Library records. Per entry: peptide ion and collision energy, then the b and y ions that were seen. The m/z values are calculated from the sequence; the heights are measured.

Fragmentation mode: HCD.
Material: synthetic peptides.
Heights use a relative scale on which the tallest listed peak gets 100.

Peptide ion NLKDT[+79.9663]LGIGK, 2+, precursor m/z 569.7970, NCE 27
pk 147.113 49 = y1
pk 204.134 76 = y2
pk 228.134 38 = b2
pk 317.218 11 = y3
pk 374.240 33 = y4
pk 456.234 69 = y8++
pk 487.324 44 = y5
pk 512.776 54 = y9++
pk 668.338 9 = y6
pk 765.354 5 = b6
pk 783.365 56 = y7
pk 822.376 9 = b7
pk 911.460 100 = y8
pk 935.460 11 = b8

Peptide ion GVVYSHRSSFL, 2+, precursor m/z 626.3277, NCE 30
pk 132.102 8 = y1
pk 157.097 44 = b2
pk 256.166 62 = b3
pk 279.170 12 = y2
pk 373.701 9 = y6++
pk 417.217 15 = y7++
pk 443.730 7 = b8++
pk 487.246 14 = b9++
pk 498.749 56 = y8++
pk 506.261 4 = b5
pk 548.283 61 = y9++
pk 560.780 26 = b10++
pk 597.817 3 = y10++
pk 609.336 26 = y5
pk 746.394 38 = y6
pk 799.421 3 = b7
pk 833.426 91 = y7
pk 973.485 4 = b9
pk 996.490 100 = y8
pk 1095.558 33 = y9

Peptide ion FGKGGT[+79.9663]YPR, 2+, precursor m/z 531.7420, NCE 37
pk 175.119 60 = y1
pk 205.097 29 = b2
pk 272.172 100 = y2
pk 333.192 16 = b3
pk 390.214 30 = b4
pk 429.697 27 = y7++
pk 435.235 71 = y3
pk 447.235 12 = b5
pk 458.208 31 = y8++
pk 730.292 43 = y6
pk 915.408 10 = y8

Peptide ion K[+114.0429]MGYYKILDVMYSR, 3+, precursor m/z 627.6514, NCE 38
pk 175.119 17 = y1
pk 262.151 6 = y2
pk 374.186 9 = b2
pk 425.214 22 = y3
pk 431.207 4 = b3
pk 499.760 3 = b7++
pk 556.255 43 = y4
pk 562.810 5 = y9++
pk 594.270 11 = b4
pk 644.342 2 = y10++
pk 655.323 76 = y5
pk 754.384 7 = y12++
pk 757.334 17 = b5
pk 770.350 80 = y6
pk 819.905 3 = y13++
pk 883.434 100 = y7
pk 885.429 11 = b6
pk 996.518 56 = y8
pk 998.513 7 = b7
pk 1124.613 16 = y9
pk 1287.677 7 = y10
pk 1507.761 2 = y12

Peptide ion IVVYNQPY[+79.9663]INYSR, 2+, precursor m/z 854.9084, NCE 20
pk 175.119 2 = y1
pk 213.160 13 = b2
pk 262.151 4 = y2
pk 312.228 17 = b3
pk 425.214 2 = y3
pk 475.292 8 = b4
pk 496.716 1 = y7++
pk 539.257 5 = y4
pk 560.745 2 = y8++
pk 589.334 14 = b5
pk 617.766 7 = y9++
pk 652.341 3 = y5
pk 699.298 49 = y10++
pk 717.393 38 = b6
pk 748.832 44 = y11++
pk 798.366 3 = y12++
pk 895.371 2 = y6
pk 992.424 100 = y7
pk 1120.482 7 = y8
pk 1170.559 3 = b9
pk 1234.525 20 = y9
pk 1284.602 1 = b10
pk 1397.589 13 = y10
pk 1447.666 1 = b11
pk 1496.657 4 = y11

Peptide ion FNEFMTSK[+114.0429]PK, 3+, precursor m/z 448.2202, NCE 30
pk 147.113 34 = y1
pk 243.655 3 = y3++
pk 244.166 100 = y2
pk 262.119 43 = b2
pk 287.171 4 = y4++
pk 391.161 60 = b3
pk 486.303 29 = y3
pk 538.230 32 = b4
pk 573.336 66 = y4
pk 669.270 5 = b5
pk 674.383 67 = y5
pk 805.424 12 = y6
pk 952.492 7 = y7

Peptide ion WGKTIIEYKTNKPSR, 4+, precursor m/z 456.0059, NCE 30
pk 175.119 10 = y1
pk 180.106 19 = y3++
pk 244.108 2 = b2
pk 244.153 1 = y4++
pk 262.151 13 = y2
pk 301.174 2 = y5++
pk 331.854 17 = y8+++
pk 350.213 1 = b6++
pk 351.698 12 = y6++
pk 359.204 98 = y3
pk 372.203 5 = b3
pk 374.868 3 = y9+++
pk 412.563 13 = y10+++
pk 415.746 32 = y7++
pk 450.258 3 = y11+++
pk 473.251 6 = b4
pk 483.940 7 = y12+++
pk 487.299 11 = y4
pk 488.273 7 = b12+++
pk 497.277 75 = y8++
pk 520.624 3 = b13+++
pk 526.638 5 = y13+++
pk 545.646 33 = y14+++
pk 561.799 100 = y9++
pk 586.335 20 = b5
pk 601.342 14 = y5
pk 610.837 1 = b10++
pk 618.341 74 = y10++
pk 674.883 18 = y11++
pk 699.419 3 = b6
pk 702.389 33 = y6
pk 725.407 40 = y12++
pk 731.906 2 = b12++
pk 828.461 2 = b7
pk 830.484 7 = y7
pk 993.548 4 = y8
pk 1122.590 2 = y9

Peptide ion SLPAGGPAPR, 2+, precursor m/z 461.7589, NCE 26
pk 201.123 4 = b2
pk 361.701 100 = y8++
pk 440.262 3 = y4
pk 497.283 2 = y5
pk 554.305 18 = y6
pk 625.342 11 = y7
pk 722.394 21 = y8

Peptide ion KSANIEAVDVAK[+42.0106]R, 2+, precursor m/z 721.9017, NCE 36
pk 175.119 34 = y1
pk 216.134 6 = b2
pk 287.171 11 = b3
pk 345.224 3 = y2
pk 401.214 5 = b4
pk 416.262 10 = y3
pk 514.298 7 = b5
pk 515.330 64 = y4
pk 630.357 28 = y5
pk 643.341 3 = b6
pk 714.378 6 = b7
pk 729.425 28 = y6
pk 800.462 67 = y7
pk 928.473 8 = b9
pk 929.505 100 = y8
pk 1042.589 40 = y9
pk 1156.632 27 = y10
pk 1227.669 32 = y11
pk 1314.701 49 = y12

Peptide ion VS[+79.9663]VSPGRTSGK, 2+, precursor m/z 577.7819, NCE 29
pk 147.113 4 = y1
pk 204.134 3 = y2
pk 267.074 4 = b2
pk 291.166 2 = y3
pk 351.698 26 = y7++
pk 392.214 4 = y4
pk 395.214 23 = y8++
pk 444.749 15 = y9++
pk 453.174 3 = b4
pk 605.337 5 = y6
pk 702.389 100 = y7
pk 789.421 70 = y8
pk 888.490 9 = y9

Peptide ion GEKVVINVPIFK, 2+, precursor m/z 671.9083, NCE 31
pk 147.113 64 = y1
pk 187.071 7 = b2
pk 294.181 39 = y2
pk 315.166 28 = b3
pk 414.235 90 = b4
pk 420.253 3 = b8++
pk 468.779 3 = b9++
pk 504.318 100 = y4
pk 513.303 27 = b5
pk 578.876 26 = y10++
pk 603.386 14 = y5
pk 626.387 10 = b6
pk 717.429 30 = y6
pk 740.430 6 = b7
pk 830.513 54 = y7
pk 839.499 11 = b8
pk 929.582 84 = y8
pk 1028.650 35 = y9
pk 1049.635 5 = b10

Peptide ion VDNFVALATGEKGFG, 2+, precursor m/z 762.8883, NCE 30
pk 215.103 22 = b2
pk 223.108 7 = y2
pk 280.129 2 = y3
pk 329.146 73 = b3
pk 408.224 45 = y4
pk 476.214 68 = b4
pk 537.267 8 = y5
pk 575.282 17 = b5
pk 594.288 32 = y6
pk 646.320 12 = b6
pk 695.336 55 = y7
pk 759.404 3 = b7
pk 766.373 70 = y8
pk 830.441 2 = b8
pk 879.457 43 = y9
pk 950.494 100 = y10
pk 1049.563 39 = y11
pk 1196.631 11 = y12
pk 1302.669 6 = b13
pk 1310.674 4 = y13
pk 1425.701 2 = y14